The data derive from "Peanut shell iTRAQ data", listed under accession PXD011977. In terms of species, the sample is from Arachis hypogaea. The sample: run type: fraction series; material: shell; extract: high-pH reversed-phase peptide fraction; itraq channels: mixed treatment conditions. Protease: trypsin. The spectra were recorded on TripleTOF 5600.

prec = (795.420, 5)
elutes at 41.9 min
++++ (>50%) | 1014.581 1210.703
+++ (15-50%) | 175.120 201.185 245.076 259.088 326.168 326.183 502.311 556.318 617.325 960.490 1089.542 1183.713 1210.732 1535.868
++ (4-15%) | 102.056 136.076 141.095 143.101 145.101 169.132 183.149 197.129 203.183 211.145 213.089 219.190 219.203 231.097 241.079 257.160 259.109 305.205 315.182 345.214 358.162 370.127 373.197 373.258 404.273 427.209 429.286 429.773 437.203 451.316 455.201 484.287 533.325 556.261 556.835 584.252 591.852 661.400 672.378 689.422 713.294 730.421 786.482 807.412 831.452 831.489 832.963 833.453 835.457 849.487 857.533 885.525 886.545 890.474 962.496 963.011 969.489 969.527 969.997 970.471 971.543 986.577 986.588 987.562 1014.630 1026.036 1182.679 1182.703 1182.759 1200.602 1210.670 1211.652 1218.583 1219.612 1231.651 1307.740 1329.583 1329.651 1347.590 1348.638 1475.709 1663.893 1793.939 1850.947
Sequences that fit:
#1 [iTRAQ8plex]-VREPVEPVPLDEEEISAK[iTRAQ8plex]EEEETIDEVVR - 0.99
PTMs: an iTRAQ 8-plex tag on the N-terminus and an iTRAQ 8-plex tag on K18
Elemental formula: C158[13C]14H282N42[15N]2O62
Calculated mass: 3972.0677 Da
From protein: Sigma 54 modulation/S30EA ribosomal protein C-terminal domain-containing protein (Ahy_B10g103877, A0A444X4A7)
Location: 191-219
Species: Arachis hypogaea
Identified fragments: 1210.703 b8, 1014.581 b6, 326.168 int EPV, 556.318 b7 2+, 1535.868 b11, 617.325 y5, 960.490 y8, 1089.542 y9, 175.120 y1, 969.997 y14 2+ isotope, 1793.939 b13, 404.273 b1, 1850.947 y13, 713.294 int PLDEEE, 986.588 a6, 373.258 y3, 1219.612 y18 2+, 969.489 y14 2+, 831.452 y7, 832.963 b12 2+, 584.252 int PLDEE, 730.421 y6, 257.160 y2-NH3, 345.214 b3 2+, 689.422 b3, 1026.036 y15 2+, 1182.703 a8, 358.162 int LDE, 1218.583 y10, 786.482 b4, 890.474 y12 2+, 1307.740 b9, 484.287 y4-H2O